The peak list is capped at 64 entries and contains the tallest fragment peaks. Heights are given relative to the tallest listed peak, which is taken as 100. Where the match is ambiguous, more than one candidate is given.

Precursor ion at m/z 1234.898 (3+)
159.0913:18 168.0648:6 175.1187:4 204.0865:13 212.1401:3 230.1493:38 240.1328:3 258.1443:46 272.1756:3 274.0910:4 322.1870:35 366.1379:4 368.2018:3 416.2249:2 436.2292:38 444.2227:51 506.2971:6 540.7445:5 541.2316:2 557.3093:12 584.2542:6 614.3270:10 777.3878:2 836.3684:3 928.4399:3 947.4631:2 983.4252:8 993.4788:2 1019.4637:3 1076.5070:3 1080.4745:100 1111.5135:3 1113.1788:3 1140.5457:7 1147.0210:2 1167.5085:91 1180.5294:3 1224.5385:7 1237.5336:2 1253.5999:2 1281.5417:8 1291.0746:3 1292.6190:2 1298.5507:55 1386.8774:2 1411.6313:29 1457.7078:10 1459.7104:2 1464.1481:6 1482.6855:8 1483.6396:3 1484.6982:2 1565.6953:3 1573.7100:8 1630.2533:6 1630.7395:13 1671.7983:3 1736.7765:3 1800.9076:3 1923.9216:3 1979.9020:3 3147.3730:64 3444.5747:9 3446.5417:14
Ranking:
1. [Carbamidomethyl]-SLWIGYSFLMHTGAGDQGGGQALMSPGSC[Carbamidomethyl]LEDFR: 35%
Measured neutral mass: 3701.672 Da
Ions assigned: {"175.1187": "y1", "322.1870": "y2", "983.4252": "y8", "1080.4745": "y9", "540.7445": "y9^2", "1167.5085": "y10", "584.2542": "y10^2", "1298.5507": "y11", "1411.6313": "y12", "1482.6855": "y13", "1224.5385": "y24^2", "1573.7100": "y30^2", "1630.2533": "y31^2", "258.1443": "b2", "444.2227": "b3", "557.3093": "b4", "614.3270": "b5", "777.3878": "b6", "240.1328": "b2-H2O", "993.4788": "b8-H2O", "230.1493": "a2", "416.2249": "a3", "159.0913": "Imm-W"}

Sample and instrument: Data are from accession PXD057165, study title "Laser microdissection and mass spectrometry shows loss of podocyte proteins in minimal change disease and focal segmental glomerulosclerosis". The specimen is from Homo sapiens. Experimental condition: material: kidney glomeruli (laser-microdissected, FFPE biopsy); clinical group: membranous nephropathy. The proteins were cleaved with trypsin. Spectra from Q Exactive.